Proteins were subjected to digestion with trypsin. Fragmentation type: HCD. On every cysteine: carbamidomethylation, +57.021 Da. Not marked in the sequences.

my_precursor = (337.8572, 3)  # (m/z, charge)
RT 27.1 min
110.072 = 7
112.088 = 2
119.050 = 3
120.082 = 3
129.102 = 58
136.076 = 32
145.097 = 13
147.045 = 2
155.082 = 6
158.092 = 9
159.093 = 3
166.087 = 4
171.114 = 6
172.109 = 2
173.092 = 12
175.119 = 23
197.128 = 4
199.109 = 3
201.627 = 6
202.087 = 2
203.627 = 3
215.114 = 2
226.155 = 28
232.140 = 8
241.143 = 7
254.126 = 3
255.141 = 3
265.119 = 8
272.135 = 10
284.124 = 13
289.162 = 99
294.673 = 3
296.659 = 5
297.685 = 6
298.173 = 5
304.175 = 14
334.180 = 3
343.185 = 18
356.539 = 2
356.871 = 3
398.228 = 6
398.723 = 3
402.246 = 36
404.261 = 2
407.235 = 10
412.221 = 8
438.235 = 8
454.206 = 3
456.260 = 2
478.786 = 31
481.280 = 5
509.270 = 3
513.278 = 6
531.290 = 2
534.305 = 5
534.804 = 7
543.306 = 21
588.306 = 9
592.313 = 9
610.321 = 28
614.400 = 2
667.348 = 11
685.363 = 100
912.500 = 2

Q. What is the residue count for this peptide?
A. Peptide length = 10 residues.

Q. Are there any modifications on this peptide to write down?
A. No modifications to list.

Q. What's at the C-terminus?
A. R, that is, arginine.

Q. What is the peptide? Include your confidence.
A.
- TPKPGELGGR (99%)

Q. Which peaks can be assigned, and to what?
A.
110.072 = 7 [?]
112.088 = 2 [R-NH3 immonium]
119.050 = 3 [?]
120.082 = 3 [?]
129.102 = 58 [?]
136.076 = 32 [?]
145.097 = 13 [?]
147.045 = 2 [?]
155.082 = 6 [int. PG]
158.092 = 9 [y(1)-NH3]
159.093 = 3 [?]
166.087 = 4 [?]
171.114 = 6 [a(2)]
172.109 = 2 [?]
173.092 = 12 [?]
175.119 = 23 [y(1)]
197.128 = 4 [?]
199.109 = 3 [b(2)]
201.627 = 6 [y(4)++]
202.087 = 2 [?]
203.627 = 3 [b(4)-H2O++]
215.114 = 2 [y(2)-NH3]
226.155 = 28 [int. PK]
232.140 = 8 [y(2)]
241.143 = 7 [b(5)++]
254.126 = 3 [?]
255.141 = 3 [?]
265.119 = 8 [?]
272.135 = 10 [y(3)-NH3]
284.124 = 13 [int. PGE]
289.162 = 99 [y(3)]
294.673 = 3 [?]
296.659 = 5 [b(6)-H2O++]
297.685 = 6 [?]
298.173 = 5 [?]
304.175 = 14 [y(9)+++]
334.180 = 3 [y(7)-H2O++]
343.185 = 18 [y(7)++]
356.539 = 2 [?]
356.871 = 3 [?]
398.228 = 6 [y(8)-H2O++]
398.723 = 3 [y(8)-NH3++]
402.246 = 36 [y(4)]
404.261 = 2 [?]
407.235 = 10 [y(8)++]
412.221 = 8 [int. KPGE]
438.235 = 8 [?]
454.206 = 3 [?]
456.260 = 2 [?]
478.786 = 31 [?]
481.280 = 5 [b(5)]
509.270 = 3 [int. PKPGE]
513.278 = 6 [y(5)-H2O]
531.290 = 2 [y(5)]
534.305 = 5 [?]
534.804 = 7 [?]
543.306 = 21 [?]
588.306 = 9 [y(6)]
592.313 = 9 [b(6)-H2O]
610.321 = 28 [b(6)]
614.400 = 2 [?]
667.348 = 11 [y(7)-H2O]
685.363 = 100 [y(7)]
912.500 = 2 [?]